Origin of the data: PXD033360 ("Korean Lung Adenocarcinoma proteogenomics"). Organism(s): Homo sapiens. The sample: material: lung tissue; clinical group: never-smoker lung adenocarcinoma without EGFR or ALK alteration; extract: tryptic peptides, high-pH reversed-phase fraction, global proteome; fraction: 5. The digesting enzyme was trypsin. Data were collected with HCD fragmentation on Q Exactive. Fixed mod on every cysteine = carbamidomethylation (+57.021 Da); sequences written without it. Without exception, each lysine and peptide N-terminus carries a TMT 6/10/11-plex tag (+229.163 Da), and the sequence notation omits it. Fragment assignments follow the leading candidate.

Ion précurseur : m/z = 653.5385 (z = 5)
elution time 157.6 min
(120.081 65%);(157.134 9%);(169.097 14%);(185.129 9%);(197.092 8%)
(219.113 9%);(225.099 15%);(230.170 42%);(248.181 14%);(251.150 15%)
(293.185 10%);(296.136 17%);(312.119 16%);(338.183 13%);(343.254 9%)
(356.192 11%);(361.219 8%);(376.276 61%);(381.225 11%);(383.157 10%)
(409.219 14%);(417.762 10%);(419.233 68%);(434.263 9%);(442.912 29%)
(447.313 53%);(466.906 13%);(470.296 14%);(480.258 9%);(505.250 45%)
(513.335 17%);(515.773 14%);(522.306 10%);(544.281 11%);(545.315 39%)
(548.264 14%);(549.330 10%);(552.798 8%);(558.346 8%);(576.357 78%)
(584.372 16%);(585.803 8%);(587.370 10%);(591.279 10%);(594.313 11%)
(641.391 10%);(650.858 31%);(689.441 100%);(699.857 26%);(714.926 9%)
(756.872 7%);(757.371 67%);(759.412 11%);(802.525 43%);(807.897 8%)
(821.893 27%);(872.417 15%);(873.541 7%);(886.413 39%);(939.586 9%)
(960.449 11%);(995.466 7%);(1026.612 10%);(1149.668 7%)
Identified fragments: 689.44 [y4], 576.36 [y3], 120.08 [immonium F], 376.28 [y1], 447.31 [y2], 802.53 [y5], 230.17 [tag ion], 545.32 [b3], 296.14 [internal-ASH], 225.10 [internal-SH], 251.15 [internal-HL], 409.22 [internal-LASH], 470.30 [y6++], 515.77 [b7++], 338.18 [internal-SHL], 544.28 [b8++], 759.41 [b5], 641.39 [y10++], 1026.61 [y7], 549.33 [y8++], 185.13 [internal-AL], 714.93 [y11++], 939.59 [y6], 157.13 [internal-AL-CO], 219.11 [internal-FA], 343.25 [b1], 558.35 [y3-H2O]
Interpretation: LSDVDRDGM[Oxidation]LDDEEFALASHLIEAK (confident, 99%)
Formula: C135[13C]8H229N33[15N]2O49S; Calculated mass: 3262.6433 Da; Precursor mass error: +3.9 ppm; Backbone bonds with an ion: 15 of 24; From protein: EH domain-containing protein 2 (EHD2, Q9NZN4); Residues: 492-516; Taxon: Homo sapiens; Residues the ladder does not order: S2-D3, V4-D5, R6-D7, M9-E14, A16-L17